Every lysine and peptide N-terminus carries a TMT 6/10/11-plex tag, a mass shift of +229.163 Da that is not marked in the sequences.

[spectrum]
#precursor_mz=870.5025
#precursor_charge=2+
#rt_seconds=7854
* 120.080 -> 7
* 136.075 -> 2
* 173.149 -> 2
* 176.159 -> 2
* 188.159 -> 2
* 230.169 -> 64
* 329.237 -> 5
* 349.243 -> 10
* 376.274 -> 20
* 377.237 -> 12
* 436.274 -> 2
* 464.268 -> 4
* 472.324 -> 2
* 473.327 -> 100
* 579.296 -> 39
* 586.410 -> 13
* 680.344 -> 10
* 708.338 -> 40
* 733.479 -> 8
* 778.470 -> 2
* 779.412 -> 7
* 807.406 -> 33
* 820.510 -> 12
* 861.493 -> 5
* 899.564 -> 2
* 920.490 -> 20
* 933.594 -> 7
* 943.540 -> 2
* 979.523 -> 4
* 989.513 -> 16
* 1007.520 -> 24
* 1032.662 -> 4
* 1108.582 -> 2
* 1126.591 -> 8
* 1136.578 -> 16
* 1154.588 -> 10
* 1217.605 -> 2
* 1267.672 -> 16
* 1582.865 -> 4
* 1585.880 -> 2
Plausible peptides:
1) FSDEVLSFLPK, confident
Modifications: only the fixed ones
Chemical formula: C77[13C]8H132N14[15N]2O22
Precursor error: -0.4 ppm
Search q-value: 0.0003
Precursor neutral mass: 1738.990 Da
Assigned peaks: 120.080 [imm F], 230.169 [cleaved tag], 349.243 [a1], 376.274 [y1], 377.237 [b1], 436.274 [a2], 464.268 [b2], 473.327 [y2], 579.296 [b3], 586.410 [y3], 680.344 [a4], 708.338 [b4], 733.479 [y4], 779.412 [a5], 807.406 [b5], 820.510 [y5], 861.493 [precursor-H2O++], 920.490 [b6], 933.594 [y6], 979.523 [a7], 989.513 [b7-H2O], 1007.520 [b7], 1032.662 [y7], 1126.591 [a8], 1136.578 [b8-H2O], 1154.588 [b8], 1267.672 [b9]

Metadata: Taxon: Drosophila melanogaster. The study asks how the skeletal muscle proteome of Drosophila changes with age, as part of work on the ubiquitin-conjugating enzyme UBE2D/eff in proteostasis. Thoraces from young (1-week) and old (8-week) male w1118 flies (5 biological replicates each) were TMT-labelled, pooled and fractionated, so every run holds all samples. The sample: run type: fraction series; strain: w1118; material: thorax (skeletal muscle), male; mixed conditions: age 1 week and 8 weeks; fraction: 4. Proteolysis was carried out with trypsin. The peptide ions were fragmented by HCD; the mass spectrometer was Orbitrap Fusion.